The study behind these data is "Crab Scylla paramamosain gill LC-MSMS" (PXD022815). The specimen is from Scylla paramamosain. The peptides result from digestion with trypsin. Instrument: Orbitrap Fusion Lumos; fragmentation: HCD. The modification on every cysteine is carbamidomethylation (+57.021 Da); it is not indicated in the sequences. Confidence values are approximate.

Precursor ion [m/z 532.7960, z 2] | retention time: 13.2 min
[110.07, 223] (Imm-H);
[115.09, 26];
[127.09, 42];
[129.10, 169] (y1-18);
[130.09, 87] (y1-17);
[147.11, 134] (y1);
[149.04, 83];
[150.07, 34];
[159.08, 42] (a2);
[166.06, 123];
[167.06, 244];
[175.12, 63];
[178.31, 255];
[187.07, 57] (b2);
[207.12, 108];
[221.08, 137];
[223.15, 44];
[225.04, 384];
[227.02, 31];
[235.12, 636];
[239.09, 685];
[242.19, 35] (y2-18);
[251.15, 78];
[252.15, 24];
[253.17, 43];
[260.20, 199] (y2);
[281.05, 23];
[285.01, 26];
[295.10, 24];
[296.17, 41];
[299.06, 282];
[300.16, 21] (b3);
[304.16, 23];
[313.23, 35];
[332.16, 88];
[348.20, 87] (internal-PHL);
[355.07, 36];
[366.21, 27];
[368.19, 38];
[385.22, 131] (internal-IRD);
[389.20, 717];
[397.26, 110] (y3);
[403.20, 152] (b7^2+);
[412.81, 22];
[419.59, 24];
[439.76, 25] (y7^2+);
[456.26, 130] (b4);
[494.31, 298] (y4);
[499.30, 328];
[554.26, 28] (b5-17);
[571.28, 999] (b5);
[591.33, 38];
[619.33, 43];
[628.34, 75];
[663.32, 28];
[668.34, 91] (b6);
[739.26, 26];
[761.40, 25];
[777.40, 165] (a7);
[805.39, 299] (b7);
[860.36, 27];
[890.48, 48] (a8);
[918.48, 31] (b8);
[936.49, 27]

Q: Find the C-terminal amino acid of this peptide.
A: K = lysine.

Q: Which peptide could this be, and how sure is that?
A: GEIRDPHLK
ID confidence: 0.99

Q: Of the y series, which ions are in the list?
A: y1, y2, y3, y4 and y7.